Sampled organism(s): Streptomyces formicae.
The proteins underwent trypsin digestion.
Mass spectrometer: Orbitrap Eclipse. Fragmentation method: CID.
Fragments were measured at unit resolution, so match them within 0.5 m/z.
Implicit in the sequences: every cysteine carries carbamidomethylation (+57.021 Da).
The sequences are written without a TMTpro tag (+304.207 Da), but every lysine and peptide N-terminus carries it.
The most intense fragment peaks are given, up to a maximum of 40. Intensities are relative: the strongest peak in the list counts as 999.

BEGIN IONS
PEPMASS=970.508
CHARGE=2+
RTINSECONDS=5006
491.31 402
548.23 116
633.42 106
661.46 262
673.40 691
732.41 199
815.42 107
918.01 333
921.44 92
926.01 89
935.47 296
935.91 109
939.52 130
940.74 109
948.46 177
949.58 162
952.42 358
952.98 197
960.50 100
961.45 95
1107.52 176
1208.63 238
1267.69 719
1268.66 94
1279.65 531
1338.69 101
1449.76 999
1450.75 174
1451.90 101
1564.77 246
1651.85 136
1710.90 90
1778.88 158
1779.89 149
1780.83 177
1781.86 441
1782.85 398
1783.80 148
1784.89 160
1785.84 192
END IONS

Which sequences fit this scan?
ADGIATFTADALAENR
Match confidence: very high, 99%

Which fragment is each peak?
mz,ion
491.31,b2
548.23,b3
633.42,a4
661.46,b4
673.40,y6
732.41,b5
815.42,b6-H2O
960.50,y9
1107.52,y10
1208.63,y11
1267.69,b10
1268.66,b10 13C
1279.65,y12
1338.69,b11
1449.76,y14
1450.75,y14 13C
1564.77,y15
1651.85,b14

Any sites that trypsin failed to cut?
No, none.

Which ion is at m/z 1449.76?
The peak at m/z 1449.76 comes from y14, that is, the last 14 residues (GIATFTADALAENR), charge 1+.